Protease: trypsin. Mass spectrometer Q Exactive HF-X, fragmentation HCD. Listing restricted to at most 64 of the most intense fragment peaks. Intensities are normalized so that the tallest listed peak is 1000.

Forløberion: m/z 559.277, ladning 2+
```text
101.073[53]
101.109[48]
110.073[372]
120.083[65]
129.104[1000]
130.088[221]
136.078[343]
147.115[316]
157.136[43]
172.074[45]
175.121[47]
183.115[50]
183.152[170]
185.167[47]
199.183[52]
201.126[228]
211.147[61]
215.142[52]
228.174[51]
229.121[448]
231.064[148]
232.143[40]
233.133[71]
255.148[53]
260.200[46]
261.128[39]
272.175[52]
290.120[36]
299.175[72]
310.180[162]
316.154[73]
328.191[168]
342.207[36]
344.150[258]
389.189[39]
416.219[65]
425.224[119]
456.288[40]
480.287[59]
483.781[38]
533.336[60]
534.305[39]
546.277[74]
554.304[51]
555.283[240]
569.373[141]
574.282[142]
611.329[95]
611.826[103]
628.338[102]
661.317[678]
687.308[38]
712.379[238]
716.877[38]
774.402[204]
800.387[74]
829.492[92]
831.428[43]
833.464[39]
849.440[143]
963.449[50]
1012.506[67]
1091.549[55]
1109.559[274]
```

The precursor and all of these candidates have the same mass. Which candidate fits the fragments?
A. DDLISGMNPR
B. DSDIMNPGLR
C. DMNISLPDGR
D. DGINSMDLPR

A; DDLISGMNPR. b and y ions matched to peaks: 7 for A, 1 for B, 2 for C and 2 for D.

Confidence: 0.99
Ions assigned: y6 661.317, b3 344.150, y7 774.402, b2 231.064, y5 574.282, a3 316.154, y2-NH3 255.148, y2 272.175, y1 175.121
Apparently also in the isolation window: KVEVLPYHTMGLYK/3 at m/z 559.98, with y1 147.115, b2 228.174, y2 310.180, b4 456.288, y4 480.287, b5 569.373, y5 611.329, y6 712.379, b7 829.492, y7 849.440, y8 1012.506, y9 1109.559